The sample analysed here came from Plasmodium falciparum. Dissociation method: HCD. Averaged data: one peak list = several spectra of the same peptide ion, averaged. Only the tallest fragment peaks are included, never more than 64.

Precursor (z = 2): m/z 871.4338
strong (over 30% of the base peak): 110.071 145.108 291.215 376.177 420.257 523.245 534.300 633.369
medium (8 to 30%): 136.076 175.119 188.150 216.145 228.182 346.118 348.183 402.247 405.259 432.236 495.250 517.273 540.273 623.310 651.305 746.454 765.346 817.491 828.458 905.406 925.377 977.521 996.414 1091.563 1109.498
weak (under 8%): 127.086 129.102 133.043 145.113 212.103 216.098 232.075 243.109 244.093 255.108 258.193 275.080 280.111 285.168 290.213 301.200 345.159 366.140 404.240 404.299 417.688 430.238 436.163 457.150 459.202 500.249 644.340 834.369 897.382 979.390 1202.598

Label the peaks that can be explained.
133.043 imm C(cam), 145.108 whole tag, 188.150 a1, 216.098 internal NE-CO, 216.145 b1, 232.075 internal C[+57.0215]A, 243.109 internal QN, 244.093 internal NE, 275.080 internal NC[+57.0215], 291.215 y1, 345.159 internal C[+57.0215]AL, 346.118 internal NC[+57.0215]A, 348.183 a2, 376.177 b2, 402.247 y2-H2O, 420.257 y2, 436.163 internal C[+57.0215]FQ, 459.202 internal NC[+57.0215]AL, 495.250 a3, 517.273 y3-NH3, 523.245 b3, 534.300 y3, 623.310 a4, 633.369 y4, 651.305 b4, 746.454 y5, 765.346 b5, 817.491 y6, 897.382 a6, 925.377 b6, 977.521 y7, 979.390 b7-NH3, 996.414 b7, 1091.563 y8, 1109.498 b8, 1202.598 y9-NH3

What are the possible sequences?
[+144.1021]-AC[+57.0215]FQNC[+57.0215]ALVNEK[+144.1021] (almost certain, 99%)